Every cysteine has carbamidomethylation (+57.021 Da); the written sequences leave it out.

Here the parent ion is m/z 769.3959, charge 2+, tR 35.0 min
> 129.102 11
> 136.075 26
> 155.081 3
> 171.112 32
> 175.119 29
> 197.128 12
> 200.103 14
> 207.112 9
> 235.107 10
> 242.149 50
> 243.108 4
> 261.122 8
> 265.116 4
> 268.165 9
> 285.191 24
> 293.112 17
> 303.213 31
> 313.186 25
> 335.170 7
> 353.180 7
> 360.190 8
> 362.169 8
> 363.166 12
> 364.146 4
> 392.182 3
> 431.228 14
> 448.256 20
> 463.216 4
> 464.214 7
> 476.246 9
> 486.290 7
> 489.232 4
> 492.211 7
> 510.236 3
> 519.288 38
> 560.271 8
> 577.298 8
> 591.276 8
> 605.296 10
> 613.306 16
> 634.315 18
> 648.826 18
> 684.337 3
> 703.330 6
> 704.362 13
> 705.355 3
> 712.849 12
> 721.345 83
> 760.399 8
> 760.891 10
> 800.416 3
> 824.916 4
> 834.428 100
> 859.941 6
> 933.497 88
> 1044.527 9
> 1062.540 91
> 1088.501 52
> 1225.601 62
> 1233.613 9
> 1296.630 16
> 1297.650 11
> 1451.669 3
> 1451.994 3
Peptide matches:
1) LGAAYEVLSDSEKR, 99%
Modified residues: none
Molecular formula: C66H108N18O24
Bond coverage: 12 of 13
Taxon: Homo sapiens
Peak identities:
  175.12 y1
  303.21 y2
  519.29 y4
  634.32 y5
  721.35 y6
  834.43 y7
  933.50 y8
  1062.54 y9
  1225.60 y10
  613.31 y10²⁺
  1296.63 y11
  648.83 y11²⁺
  684.34 y12²⁺
  712.85 y13²⁺
  171.11 b2
  242.15 b3
  313.19 b4
  476.25 b5
  605.30 b6
  704.36 b7
  703.33 y6-H2O
  1044.53 y9-H2O
  285.19 a4
  448.26 a5
  577.30 a6
  760.40 p-H2O²⁺
  760.89 p-NH3²⁺
  200.10 int GAA
  207.11 int AY-CO
  235.11 int AY
  265.12 int YE-CO
  293.11 int YE
  363.17 int GAAY
  392.18 int YEV
  463.22 int AYEV
  136.08 Y immonium

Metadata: Source organism: Homo sapiens. Fragmentation was done with HCD.